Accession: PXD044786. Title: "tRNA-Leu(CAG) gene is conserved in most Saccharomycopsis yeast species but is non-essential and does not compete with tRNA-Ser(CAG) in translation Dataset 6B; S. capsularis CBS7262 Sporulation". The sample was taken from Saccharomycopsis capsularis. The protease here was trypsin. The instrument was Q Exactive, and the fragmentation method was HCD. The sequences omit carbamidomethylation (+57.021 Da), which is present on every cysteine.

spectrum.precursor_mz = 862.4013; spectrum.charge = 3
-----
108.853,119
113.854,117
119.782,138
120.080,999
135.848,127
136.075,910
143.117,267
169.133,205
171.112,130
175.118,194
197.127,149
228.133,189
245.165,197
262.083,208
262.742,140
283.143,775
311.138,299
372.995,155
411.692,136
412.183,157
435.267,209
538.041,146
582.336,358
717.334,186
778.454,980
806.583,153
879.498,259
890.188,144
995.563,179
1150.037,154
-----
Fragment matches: y1 at 175.118; y3 at 435.267; y4 at 582.336; y6 at 778.454; y7 at 879.498; b2 at 311.138; b3 at 412.183; a2 at 283.143; internal-PV-CO at 169.133; internal-PV at 197.127; internal-M[Oxidation]N at 262.083; imm(F) at 120.080; imm(Y) at 136.075
Leading candidate: FYTEEGNYDLVM[Oxidation]NNTPVFFIR
Match confidence: strong, 90%
Mods: oxidation on M12 | Theoretical neutral mass: 2584.1944 Da | Share of listed intensity explained: 68% | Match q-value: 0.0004 | Residues the ladder does not order: F1-Y2, E4-N14, P16-V17, F19-I20